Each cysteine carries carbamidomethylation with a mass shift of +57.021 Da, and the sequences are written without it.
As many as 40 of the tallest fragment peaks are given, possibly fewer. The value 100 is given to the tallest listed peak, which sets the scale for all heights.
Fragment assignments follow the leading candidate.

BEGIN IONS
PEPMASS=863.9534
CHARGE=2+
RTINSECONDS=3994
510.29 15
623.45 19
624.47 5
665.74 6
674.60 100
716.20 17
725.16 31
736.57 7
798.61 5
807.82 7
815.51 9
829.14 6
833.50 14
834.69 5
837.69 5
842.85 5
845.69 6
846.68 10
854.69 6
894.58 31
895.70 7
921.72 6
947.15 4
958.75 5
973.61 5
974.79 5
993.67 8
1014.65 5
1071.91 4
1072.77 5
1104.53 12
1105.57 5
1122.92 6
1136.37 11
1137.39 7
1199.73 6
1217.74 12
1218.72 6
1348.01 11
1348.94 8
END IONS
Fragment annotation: 510.29 = y4, 623.45 = y5 +I, 736.57 = y6 +I, 894.58 = y8 +SA, 993.67 = y9 +V, 1348.01 = y12 +PQE, 674.60 = y12^2+, 725.16 = y13^2+ +T, 833.50 = b7, 1104.53 = b10 +SAI, 1217.74 = b11 +I, 815.51 = b7-H2O, 973.61 = b9-H2O, 1199.73 = b11-H2O, 716.20 = b6-H2O or y13-H2O^2+, 624.47 = y5 M+1, 834.69 = b7 M+1, 895.70 = y8 M+1, 1105.57 = b10 M+1, 1218.72 = b11 M+1, 1348.94 = y12 M+1
Top hit: DYTPQEVSAIILQHL - almost certain
PTMs: none | Formula: C78H123N19O25 | Calculated monoisotopic mass: 1725.8938 Da | Share of listed intensity explained: 75% | Backbone bonds with an ion: 7 of 14 | Source protein: Chaperone protein DnaK (dnaK, P17820) | Position in protein: 83-97 | Neutral mass: 1725.892 Da | Stretches of unproven order: D1-Y2, P4-E6, S8-A9, L12-L15

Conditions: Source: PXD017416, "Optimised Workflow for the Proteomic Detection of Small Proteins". Sample from Bacillus subtilis subsp. subtilis str. 168. Recorded for this sample: strain: 168 trp+; material: cells (intracellular proteins); extract: Lys-C digest; method: LTQ Orbitrap Elite, CID. Precursor fragmentation: CID. Fragment masses are of low resolution, good to about 0.5 m/z.